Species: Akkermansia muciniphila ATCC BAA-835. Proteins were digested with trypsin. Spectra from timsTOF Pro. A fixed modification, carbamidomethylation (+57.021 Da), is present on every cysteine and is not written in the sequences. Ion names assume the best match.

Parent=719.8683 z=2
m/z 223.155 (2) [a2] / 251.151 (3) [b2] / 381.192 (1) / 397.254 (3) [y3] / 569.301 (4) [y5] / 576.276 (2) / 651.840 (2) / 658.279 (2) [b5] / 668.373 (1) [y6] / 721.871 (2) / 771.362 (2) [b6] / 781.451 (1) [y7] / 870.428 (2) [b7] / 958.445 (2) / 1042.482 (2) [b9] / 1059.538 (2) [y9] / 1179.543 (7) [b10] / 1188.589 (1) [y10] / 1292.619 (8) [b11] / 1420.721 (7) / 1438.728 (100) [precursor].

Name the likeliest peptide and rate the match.
HLEYDIVGDHLK (confidence 99%)

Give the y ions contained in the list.
y3, y5, y6, y7, y9 and y10.

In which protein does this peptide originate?
Uncharacterized Fe-S center protein, putative ferredoxin (Amuc_1799, B2UN06), residues 147 to 158.

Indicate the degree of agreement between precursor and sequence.
The theoretical m/z is 719.8699, which gives an error of -2.2 ppm.

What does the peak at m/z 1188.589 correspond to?
m/z 1188.589 is due to y10, that is, the last 10 residues (EYDIVGDHLK), charge 1+.